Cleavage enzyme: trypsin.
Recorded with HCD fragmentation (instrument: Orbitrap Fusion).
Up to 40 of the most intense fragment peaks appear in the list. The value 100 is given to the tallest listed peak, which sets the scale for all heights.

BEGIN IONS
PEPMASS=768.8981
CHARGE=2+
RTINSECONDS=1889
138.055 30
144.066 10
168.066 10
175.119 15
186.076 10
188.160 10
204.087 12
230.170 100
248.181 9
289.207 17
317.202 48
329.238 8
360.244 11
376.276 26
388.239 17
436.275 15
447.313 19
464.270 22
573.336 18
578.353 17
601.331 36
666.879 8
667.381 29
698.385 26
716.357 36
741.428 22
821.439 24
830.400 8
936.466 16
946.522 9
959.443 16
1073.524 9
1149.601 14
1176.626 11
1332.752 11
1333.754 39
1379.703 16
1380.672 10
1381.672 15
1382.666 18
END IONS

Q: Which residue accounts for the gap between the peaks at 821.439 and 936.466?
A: Taking the difference yields 115.027, in agreement with aspartate (D), residue mass 115.027.

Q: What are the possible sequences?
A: (tmt)-SFHDNEMAK(tmt) (confidence 0.99)

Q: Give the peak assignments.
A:
  230.17 intact tag
  317.20 b1
  716.36 b4
  601.33 b3
  376.28 y1
  821.44 y5
  464.27 b2
  447.31 y2
  573.34 a3
  289.21 a1
  578.35 y3
  959.44 b6
  936.47 y6
  436.28 a2
  1073.52 y7
  830.40 b5

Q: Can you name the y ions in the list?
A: y1, y2, y3, y5, y6 and y7.

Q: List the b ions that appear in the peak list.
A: b1, b2, b3, b4, b5 and b6.